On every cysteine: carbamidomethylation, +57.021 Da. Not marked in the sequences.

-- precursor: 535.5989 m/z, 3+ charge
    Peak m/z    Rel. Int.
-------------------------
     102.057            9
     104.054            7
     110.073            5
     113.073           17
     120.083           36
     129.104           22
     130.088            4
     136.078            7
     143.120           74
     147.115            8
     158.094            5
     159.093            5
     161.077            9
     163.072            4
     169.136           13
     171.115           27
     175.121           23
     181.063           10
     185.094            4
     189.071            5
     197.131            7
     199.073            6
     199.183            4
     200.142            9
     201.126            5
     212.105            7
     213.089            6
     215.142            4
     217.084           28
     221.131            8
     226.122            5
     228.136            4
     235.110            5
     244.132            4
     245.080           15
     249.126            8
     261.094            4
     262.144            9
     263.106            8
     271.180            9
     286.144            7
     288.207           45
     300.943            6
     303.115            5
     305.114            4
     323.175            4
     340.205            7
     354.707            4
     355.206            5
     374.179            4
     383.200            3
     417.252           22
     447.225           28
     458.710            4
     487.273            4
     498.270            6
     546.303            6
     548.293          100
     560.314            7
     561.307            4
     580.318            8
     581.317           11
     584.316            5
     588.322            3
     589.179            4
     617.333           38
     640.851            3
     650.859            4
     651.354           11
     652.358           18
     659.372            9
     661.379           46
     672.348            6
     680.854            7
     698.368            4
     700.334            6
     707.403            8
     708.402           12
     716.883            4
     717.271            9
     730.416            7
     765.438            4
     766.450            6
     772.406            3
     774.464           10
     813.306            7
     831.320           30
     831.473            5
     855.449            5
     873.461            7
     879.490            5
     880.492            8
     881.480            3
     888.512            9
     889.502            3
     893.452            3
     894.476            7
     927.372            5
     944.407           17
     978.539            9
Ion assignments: 175.121 is y1 +R | 288.207 is y2 +I | 417.252 is y3 +E | 548.293 is y4 +M | 661.379 is y5 +I | 774.464 is y6 +I | 888.512 is y7 +N | 680.854 is y11²⁺ | 245.080 is b2 +DE | 589.179 is b5 +NDD | 717.271 is b6 +K | 831.320 is b7 +N | 944.407 is b8 +I | 158.094 is y1-NH3 | 271.180 is y2-NH3 | 672.348 is y11-NH3²⁺ | 813.306 is b7-H2O | 927.372 is b8-NH3 | 217.084 is a2 | 374.179 is int(IME) | 102.057 is immonium E | 104.054 is immonium M
Proposed peptide: DENDDKNIIMEIR [0.99]
Calculated mass: 1603.7512 Da
Probable co-eluting peptide: GIDPNKFTIGIGQDK (3+, m/z 534.96): 147.115 is y1 | 171.115 is b2 | 262.144 is y2 | 286.144 is b3 | 383.200 is b4 | 447.225 is y4 | 560.314 is y5 | 617.333 is y6 | 730.416 is y7 | 772.406 is b7 | 831.473 is y8 | 873.461 is b8 | 978.539 is y9

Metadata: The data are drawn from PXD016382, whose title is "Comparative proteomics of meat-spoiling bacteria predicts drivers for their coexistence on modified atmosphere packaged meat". Sample conditions: material: bacterial cells; medium: meat simulation medium; time: exponential growth phase. The proteins were cleaved with trypsin. How were the spectra acquired? On Q Exactive HF-X, using HCD.